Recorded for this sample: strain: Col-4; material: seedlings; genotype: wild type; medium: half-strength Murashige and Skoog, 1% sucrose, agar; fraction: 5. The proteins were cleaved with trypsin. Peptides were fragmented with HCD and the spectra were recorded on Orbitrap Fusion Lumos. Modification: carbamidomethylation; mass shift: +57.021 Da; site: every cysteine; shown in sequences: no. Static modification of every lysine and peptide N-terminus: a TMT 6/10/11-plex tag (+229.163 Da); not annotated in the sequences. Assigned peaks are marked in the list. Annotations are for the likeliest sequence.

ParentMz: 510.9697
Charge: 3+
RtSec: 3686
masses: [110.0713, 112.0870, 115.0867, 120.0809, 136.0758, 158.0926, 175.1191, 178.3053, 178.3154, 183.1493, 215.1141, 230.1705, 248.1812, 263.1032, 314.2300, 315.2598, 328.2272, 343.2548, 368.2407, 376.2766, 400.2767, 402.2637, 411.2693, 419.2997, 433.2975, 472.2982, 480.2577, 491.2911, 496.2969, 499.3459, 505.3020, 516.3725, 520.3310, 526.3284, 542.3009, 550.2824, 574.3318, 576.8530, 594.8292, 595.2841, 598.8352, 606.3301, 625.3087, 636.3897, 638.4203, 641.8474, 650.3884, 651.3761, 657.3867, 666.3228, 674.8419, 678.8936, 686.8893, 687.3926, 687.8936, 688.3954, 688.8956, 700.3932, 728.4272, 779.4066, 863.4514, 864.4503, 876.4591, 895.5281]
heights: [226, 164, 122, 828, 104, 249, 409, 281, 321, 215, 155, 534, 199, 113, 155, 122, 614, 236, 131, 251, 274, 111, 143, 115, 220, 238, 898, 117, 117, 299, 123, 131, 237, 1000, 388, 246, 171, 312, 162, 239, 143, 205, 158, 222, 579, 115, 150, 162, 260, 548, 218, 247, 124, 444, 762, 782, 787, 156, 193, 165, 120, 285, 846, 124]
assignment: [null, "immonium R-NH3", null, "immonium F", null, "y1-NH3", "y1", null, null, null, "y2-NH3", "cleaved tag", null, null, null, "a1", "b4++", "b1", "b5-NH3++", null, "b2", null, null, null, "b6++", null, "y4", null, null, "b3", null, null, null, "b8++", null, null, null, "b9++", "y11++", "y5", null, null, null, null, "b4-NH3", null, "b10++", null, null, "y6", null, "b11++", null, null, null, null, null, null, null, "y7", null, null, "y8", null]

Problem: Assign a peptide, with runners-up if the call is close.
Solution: IGVRPIADTFGR
Reliability: 99%

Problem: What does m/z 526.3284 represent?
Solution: The ion observed at m/z 526.3284 is b8++. It represents the first 8 residues (IGVRPIAD), charge 2+.